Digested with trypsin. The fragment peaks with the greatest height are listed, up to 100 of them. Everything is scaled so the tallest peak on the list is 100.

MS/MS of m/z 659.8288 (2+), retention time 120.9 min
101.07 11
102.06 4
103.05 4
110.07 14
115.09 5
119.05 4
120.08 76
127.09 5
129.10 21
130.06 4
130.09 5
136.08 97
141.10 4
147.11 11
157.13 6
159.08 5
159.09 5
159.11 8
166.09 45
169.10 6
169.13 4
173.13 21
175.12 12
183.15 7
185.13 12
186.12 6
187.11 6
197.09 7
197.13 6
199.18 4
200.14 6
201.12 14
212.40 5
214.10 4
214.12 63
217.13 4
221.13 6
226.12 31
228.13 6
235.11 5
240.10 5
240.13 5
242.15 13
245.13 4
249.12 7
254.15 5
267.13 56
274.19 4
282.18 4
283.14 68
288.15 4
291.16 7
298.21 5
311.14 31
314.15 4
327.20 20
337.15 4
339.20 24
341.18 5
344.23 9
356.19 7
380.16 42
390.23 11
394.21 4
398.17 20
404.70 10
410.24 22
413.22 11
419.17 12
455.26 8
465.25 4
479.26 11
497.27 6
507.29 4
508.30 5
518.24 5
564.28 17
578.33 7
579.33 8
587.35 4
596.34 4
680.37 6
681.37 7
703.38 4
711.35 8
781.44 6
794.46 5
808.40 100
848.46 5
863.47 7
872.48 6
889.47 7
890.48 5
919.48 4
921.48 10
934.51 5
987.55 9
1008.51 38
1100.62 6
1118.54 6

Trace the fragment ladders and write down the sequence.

The precursor's neutral mass is 1317.643 Da, given m/z 659.8288 and charge 2+.

With water plus a proton (19.018) as the starting point, the y ladder from the C-terminus reads:
y1 147.11: +128.09 = K
y3 291.16: +144.05 = a gap (could be G + S, in either order)
y4 390.23: +99.07 = V
y(n) 564.28: +174.05 = a mass that would fit S + S
y(n) 711.35: +147.07 = F
y(n) 808.40: +97.05 = P
y(n) 921.48: +113.08 = L/I
y(n) 1008.51: +87.03 = S
MH+ minus the last y ion: 310.14 = a gap (could be F + Y, in either order)

b ions, from the N-terminus, starting at a proton (1.007):
b2 311.14: +310.13 = a gap (could be F + Y, in either order)
b3 398.17: +87.03 = S

Reading, N- to C-terminus: [310.13]SLPF[174.05]V[144.05]K (unresolved stretches are given as masses). Any L could be I.

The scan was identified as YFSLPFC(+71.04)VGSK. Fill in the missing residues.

310.13 Da is YF, whose residues add up to 310.132.
174.05 Da is C(+71.04), whose residues add up to 174.046.
144.05 Da is GS, whose residues add up to 144.053.
Calculated mass 1317.643 Da; observed 1317.643 Da.

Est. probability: 90%
Matched peaks: y1+ 147.11, y3+ 291.16, y4+ 390.23, y5+ 564.28, y6+ 711.35, y7+ 808.40, y7++ 404.70, y8+ 921.48, y9+ 1008.51, b2+ 311.14, b3+ 398.17, y1-H2O+ 129.10, y1-NH3+ 130.09, b3-H2O+ 380.16, a2+ 283.14, internal SL-CO 173.13, internal SL 201.12, internal PF-CO 217.13, internal FS 235.11, internal PF 245.13, internal PFC(+71.04) 419.17, internal PFC(+71.04)V 518.24, immonium F 120.08, immonium Y 136.08